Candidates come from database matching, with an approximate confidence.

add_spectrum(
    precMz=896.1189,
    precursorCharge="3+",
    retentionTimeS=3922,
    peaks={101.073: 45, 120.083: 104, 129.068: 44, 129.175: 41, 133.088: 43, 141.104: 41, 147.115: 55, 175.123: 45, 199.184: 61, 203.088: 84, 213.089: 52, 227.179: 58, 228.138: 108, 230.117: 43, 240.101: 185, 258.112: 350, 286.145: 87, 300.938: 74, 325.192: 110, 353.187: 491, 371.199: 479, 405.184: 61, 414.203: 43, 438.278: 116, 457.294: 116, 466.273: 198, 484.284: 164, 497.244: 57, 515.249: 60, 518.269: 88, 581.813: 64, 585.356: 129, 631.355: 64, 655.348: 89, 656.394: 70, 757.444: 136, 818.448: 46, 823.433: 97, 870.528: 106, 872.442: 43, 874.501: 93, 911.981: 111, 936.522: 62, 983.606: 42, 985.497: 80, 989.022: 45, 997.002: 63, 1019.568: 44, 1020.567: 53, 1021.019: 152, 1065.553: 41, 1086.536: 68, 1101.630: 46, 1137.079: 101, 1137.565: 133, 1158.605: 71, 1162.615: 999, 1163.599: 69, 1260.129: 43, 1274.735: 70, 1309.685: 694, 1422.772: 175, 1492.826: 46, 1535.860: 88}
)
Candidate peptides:
- ADVQTMAM(+15.99)GMAASMGSFLLTAGAPGKR (leaning)
Neutral mass: 2685.335 Da
Annotation:
175.123 → y1
457.294 → y4
585.356 → y6
656.394 → y7
757.444 → y8
870.528 → y9
983.606 → y10
1274.735 → y13
1492.826 → y15
911.981 → y19²⁺
985.497 → y20²⁺
1021.019 → y21²⁺
1086.536 → y22²⁺
1137.079 → y23²⁺
286.145 → b3
414.203 → b4
515.249 → b5
989.022 → y21-CH4SO²⁺
497.244 → b5-H2O
101.073 → imm(Q)
120.083 → imm(F)
Another precursor seems to contribute: EQLIFPEISFDLVDK/2 at m/z 896.99, with y1 147.115, b2 258.112, b3 371.199, b4 484.284, b5 631.355, y7 823.433, y8 936.522, y10 1162.615, y11 1309.685, y12 1422.772, y13 1535.860

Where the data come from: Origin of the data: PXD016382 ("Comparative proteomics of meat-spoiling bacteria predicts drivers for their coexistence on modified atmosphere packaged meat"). Conditions of this sample: material: bacterial cells; medium: meat simulation medium; time: exponential growth phase. The proteins underwent trypsin digestion. Precursors were fragmented using HCD; instrument: Q Exactive HF-X.